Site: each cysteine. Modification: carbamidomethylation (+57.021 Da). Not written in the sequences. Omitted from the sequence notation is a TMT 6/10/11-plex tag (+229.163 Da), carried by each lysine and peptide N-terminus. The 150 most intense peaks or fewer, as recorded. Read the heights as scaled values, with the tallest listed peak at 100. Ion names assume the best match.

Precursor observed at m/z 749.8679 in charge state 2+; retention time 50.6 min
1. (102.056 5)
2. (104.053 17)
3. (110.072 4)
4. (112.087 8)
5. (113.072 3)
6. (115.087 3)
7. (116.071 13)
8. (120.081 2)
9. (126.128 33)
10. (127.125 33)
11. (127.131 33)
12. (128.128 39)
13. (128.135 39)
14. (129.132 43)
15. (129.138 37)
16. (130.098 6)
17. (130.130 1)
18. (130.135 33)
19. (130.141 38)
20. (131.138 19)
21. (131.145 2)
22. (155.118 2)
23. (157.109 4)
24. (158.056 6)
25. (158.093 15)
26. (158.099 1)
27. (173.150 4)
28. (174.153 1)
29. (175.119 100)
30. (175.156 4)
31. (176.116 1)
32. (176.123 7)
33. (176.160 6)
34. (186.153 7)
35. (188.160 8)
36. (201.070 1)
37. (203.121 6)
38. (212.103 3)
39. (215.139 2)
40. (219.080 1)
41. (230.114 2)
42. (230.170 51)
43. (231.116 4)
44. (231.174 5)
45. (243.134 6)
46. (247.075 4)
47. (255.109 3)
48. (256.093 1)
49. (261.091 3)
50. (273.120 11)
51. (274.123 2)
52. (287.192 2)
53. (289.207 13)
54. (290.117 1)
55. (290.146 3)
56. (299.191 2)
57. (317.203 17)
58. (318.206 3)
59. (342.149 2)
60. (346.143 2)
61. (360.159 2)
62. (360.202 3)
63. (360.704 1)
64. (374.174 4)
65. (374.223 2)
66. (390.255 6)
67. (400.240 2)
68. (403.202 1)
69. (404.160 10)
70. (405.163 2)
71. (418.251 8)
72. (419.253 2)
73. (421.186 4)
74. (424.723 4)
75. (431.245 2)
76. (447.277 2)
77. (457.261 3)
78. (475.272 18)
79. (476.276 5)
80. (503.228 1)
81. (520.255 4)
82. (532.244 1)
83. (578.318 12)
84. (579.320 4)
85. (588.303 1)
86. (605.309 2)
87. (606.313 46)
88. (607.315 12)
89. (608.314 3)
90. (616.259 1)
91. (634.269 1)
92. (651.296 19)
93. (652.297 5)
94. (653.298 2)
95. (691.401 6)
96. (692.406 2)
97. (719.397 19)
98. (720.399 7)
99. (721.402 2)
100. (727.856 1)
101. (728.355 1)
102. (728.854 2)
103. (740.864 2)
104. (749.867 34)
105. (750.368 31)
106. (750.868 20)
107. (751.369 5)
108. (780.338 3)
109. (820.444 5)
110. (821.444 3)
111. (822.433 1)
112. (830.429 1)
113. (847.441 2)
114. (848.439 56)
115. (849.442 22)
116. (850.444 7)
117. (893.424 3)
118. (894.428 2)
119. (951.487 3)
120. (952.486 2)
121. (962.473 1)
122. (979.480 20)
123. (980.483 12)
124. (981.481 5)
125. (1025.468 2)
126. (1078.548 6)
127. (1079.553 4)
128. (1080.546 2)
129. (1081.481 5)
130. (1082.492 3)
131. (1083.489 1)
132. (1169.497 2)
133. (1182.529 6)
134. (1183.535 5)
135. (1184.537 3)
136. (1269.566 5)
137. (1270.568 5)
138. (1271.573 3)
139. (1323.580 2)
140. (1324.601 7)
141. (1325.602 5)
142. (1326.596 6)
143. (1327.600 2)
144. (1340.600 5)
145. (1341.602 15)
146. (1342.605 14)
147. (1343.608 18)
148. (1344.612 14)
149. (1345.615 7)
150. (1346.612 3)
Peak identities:
175.119 → y1 +R
290.146 → y2 +D
421.186 → y3 +M
520.255 → y4 +V
651.296 → y5 +M
780.338 → y6 +E
893.424 → y7 +I
1081.481 → y9 +GM
1182.529 → y10 +T
317.203 → b1 +S
418.251 → b2 +T
475.272 → b3 +G
606.313 → b4 +M
719.397 → b5 +I
848.439 → b6 +E
979.480 → b7 +M
1078.548 → b8 +V
157.109 → y1-H2O
158.093 → y1-NH3
273.120 → y2-NH3
404.160 → y3-NH3
503.228 → y4-NH3
634.269 → y5-NH3
532.244 → y9-H2O^2+
400.240 → b2-H2O
457.261 → b3-H2O
588.303 → b4-H2O
830.429 → b6-H2O
289.207 → a1
390.255 → a2
447.277 → a3
578.318 → a4
691.401 → a5
820.444 → a6
951.487 → a7
740.864 → prec-H2O^2+
749.867 → prec^2+
203.121 → int MV-CO
215.139 → int IE-CO
219.080 → int MD-CO
231.116 → int MV
243.134 → int IE
247.075 → int MD
261.091 → int EM
290.117 → int TGM
342.149 → int EMV-H2O
346.143 → int VMD
360.159 → int EMV
374.174 → int MIE
403.202 → int TGMI
102.056 → immonium E
104.053 → immonium M
112.087 → immonium R-NH3
230.170 → cleaved tag
126.128 → reporter
127.125 → reporter
127.131 → reporter
128.128 → reporter
128.135 → reporter
129.132 → reporter
129.138 → reporter
130.130 → reporter
130.135 → reporter
130.141 → reporter
131.138 → reporter
131.145 → reporter
176.123 → y1 M+1
231.174 → cleaved tag M+1
274.123 → y2-NH3 M+1
318.206 → b1 M+1
405.163 → y3-NH3 M+1
419.253 → b2 M+1
476.276 → b3 M+1
579.320 → a4 M+1
607.315 → b4 M+1
608.314 → b4 M+2
652.297 → y5 M+1
653.298 → y5 M+2
692.406 → a5 M+1
720.399 → b5 M+1
721.402 → b5 M+2
750.368 → prec^2+ M+1
750.868 → prec^2+ M+2
751.369 → prec^2+ M+3
821.444 → a6 M+1
849.442 → b6 M+1
850.444 → b6 M+2
894.428 → y7 M+1
952.486 → a7 M+1
980.483 → b7 M+1
981.481 → b7 M+2
1079.553 → b8 M+1
1082.492 → y9 M+1
1083.489 → y9 M+2
1183.535 → y10 M+1
1184.537 → y10 M+2
Rank 1: STGMIEMVMDR
Confidence: very high
Could also be: -
Calculated monoisotopic mass: 1497.7192 Da
Mass error: +1.3 ppm
Share of listed intensity explained: 83%
Protein match: Myomesin 2 (Myom2, Q14BI5)
Protein positions: 1069-1079
Organism: Mus musculus
Residues the ladder does not order: none

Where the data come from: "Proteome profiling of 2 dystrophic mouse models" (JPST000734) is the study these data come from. The specimen is from Mus musculus. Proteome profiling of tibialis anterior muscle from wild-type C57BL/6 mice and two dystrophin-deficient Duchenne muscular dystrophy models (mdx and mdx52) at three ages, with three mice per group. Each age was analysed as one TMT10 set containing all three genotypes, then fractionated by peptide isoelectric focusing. Proteins were proteolysed with trypsin. Fragment spectra were generated by HCD and measured on Q Exactive.